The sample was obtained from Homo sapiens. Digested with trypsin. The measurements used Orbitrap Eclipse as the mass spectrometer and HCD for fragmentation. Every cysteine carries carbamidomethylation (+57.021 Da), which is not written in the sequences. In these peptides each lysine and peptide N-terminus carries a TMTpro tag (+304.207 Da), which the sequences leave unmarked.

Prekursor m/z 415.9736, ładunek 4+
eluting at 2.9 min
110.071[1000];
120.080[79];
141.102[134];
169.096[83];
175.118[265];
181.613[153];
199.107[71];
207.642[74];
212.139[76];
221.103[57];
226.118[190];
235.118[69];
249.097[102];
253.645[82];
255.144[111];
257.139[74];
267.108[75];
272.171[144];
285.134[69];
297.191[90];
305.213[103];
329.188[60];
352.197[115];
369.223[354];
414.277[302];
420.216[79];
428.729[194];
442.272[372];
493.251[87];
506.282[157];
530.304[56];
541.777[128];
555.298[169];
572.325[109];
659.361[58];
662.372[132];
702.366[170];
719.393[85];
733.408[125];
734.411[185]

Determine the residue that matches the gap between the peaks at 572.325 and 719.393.
The difference is 147.068, which corresponds to phenylalanine (F), residue mass 147.068.

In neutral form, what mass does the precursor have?
It comes to 1659.865 Da, via (m/z − 1.00728) × 4.

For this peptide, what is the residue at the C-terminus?
R, that is, arginine.

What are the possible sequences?
  HHPEHFSGRPR (0.99)

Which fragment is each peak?
H immonium = 110.071 | b1 = 442.272 | a1 = 414.277 | y1 = 175.118 | y7++ = 428.729 | y6-NH3 = 702.366 | y5-NH3 = 555.298 | y2 = 272.171 | y9++ = 541.777 | y2-NH3 = 255.144 | y5 = 572.325 | tag ion = 305.213 | EH-H2O internal = 249.097 | y8++ = 493.251 | y6 = 719.393 | y7-NH3++ = 420.216 | F immonium = 120.080 | EH internal = 267.108 | HF-CO internal = 257.139 | HF internal = 285.134 | HP internal = 235.118

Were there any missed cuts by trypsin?
There are none.

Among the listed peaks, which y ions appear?
y1, y2, y5, y6, y7, y8 and y9.